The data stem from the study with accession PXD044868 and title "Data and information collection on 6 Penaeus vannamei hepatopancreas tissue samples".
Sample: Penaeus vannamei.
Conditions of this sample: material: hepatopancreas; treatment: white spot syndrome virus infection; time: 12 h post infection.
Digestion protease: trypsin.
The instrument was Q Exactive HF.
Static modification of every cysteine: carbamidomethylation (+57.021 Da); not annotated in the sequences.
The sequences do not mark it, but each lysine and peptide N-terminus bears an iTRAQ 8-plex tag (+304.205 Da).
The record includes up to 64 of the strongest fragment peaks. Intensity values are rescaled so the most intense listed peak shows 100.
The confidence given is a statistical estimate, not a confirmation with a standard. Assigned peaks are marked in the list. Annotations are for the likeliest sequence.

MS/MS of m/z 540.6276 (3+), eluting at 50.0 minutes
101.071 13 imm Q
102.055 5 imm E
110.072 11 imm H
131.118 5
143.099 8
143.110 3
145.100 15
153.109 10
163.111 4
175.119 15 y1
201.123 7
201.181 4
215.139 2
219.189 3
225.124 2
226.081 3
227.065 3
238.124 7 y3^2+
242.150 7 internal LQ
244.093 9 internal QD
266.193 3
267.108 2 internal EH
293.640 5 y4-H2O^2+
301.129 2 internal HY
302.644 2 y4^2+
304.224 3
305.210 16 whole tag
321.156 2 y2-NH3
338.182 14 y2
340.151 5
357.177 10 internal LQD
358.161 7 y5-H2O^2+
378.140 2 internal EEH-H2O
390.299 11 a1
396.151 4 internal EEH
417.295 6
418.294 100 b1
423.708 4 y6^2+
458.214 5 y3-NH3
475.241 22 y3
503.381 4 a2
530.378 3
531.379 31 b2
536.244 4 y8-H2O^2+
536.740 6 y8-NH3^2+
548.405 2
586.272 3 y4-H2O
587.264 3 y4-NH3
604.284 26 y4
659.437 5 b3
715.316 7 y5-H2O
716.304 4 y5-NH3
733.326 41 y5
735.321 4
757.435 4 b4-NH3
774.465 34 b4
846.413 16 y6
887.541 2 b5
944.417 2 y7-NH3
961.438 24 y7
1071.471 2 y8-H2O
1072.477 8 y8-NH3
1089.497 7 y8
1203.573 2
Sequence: ILQDIEEHYR (prob. 0.99)
Error: -0.7 ppm
Share of listed intensity explained: 84%
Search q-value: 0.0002
Measured neutral mass: 1618.861 Da
Order not shown by the fragments: none